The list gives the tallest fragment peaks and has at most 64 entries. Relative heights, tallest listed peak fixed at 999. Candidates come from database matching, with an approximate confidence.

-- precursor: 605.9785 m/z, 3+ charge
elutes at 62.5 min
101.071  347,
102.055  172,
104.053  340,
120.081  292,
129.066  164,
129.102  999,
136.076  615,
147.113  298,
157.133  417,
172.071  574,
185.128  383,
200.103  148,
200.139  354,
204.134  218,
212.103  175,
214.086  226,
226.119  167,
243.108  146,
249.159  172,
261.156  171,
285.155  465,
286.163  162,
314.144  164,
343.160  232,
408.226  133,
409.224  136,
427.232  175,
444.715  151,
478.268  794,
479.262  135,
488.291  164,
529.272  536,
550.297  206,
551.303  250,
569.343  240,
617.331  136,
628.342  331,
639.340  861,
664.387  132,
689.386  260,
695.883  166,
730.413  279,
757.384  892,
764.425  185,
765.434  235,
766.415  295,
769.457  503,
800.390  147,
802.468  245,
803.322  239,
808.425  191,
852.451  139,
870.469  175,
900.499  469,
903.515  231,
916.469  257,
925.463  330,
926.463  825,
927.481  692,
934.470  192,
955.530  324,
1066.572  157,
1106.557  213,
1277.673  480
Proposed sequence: AKQGMDDGIMSIAHLTK
ID confidence: 90%
Modified residues: none
Calculated mass: 1814.9019 Da
Precursor mass error: +6.5 ppm
Observed mass: 1814.914 Da
Order taken from the database: A1-K2, Q3-I9, S11-I12, A13-T16
What each peak is:
147.11	y1+
569.34	y5+
769.46	y7+
900.50	y8+
200.14	b2+
129.10	y1-H2O+
101.07	Q immonium
104.05	M immonium
Likely interfering peptide: IAQNLPNYTIEIKDGK, 3+, precursor 606.33. Ions: b2+ 185.13, y2+ 204.13, b4+ 427.23, y6+ 689.39, y7+ 802.47, y8+ 903.52, y9+ 1066.57, y11+ 1277.67

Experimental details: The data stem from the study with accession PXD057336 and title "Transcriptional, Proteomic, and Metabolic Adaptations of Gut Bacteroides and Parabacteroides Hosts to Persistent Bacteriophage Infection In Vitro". Peptides were generated by digestion with trypsin. The measurements used Orbitrap Exploris 480 as the mass spectrometer and HCD for fragmentation.